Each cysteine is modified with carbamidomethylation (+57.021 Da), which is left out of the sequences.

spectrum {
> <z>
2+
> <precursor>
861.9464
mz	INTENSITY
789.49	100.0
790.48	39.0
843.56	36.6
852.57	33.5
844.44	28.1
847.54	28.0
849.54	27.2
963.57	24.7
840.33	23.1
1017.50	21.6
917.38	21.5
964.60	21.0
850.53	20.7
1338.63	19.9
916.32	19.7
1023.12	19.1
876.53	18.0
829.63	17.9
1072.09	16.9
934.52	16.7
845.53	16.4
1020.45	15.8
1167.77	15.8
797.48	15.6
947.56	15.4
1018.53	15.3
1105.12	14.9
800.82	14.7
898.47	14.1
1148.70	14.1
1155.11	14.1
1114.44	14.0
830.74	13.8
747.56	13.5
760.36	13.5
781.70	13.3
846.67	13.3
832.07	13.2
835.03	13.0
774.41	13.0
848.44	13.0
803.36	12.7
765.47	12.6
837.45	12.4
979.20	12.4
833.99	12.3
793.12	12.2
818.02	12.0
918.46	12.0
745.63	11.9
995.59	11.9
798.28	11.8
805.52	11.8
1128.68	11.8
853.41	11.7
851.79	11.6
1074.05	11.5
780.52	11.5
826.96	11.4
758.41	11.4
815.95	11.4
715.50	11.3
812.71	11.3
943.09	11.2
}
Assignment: YNTFSFSSPPPLPLR, probability 90%
PTMs: none | Chemical formula: C82H119N19O22 | Calculated monoisotopic mass: 1721.8777 Da | Intensity explained: 26% | Bond coverage: 5 of 14 | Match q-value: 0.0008 | Source protein: Beta-galactosidase (KP509_29G065200, A0A8T2RA58) | Species: Ceratopteris richardii | Residues whose order the peaks leave open: N2-F6, P9-L12, P13-R15
Fragment matches: {"b6": 760.36, "y14 2+": 780.52, "y7": 789.49, "y7 M+1": 790.48, "parent-H2O 2+": 852.57, "y8": 876.53, "b8-NH3": 917.38, "b8-NH3 M+1": 918.46, "y9": 963.57, "b12": 1338.63}

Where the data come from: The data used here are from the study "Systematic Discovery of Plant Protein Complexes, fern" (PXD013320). Material from Ceratopteris richardii was analysed. Sample details: run type: fraction series; material: frond extract; extract: native extract, size exclusion chromatography. Digest: trypsin. Measurements were performed with Orbitrap Fusion as the instrument. Fragment masses are of low resolution, good to about 0.5 m/z.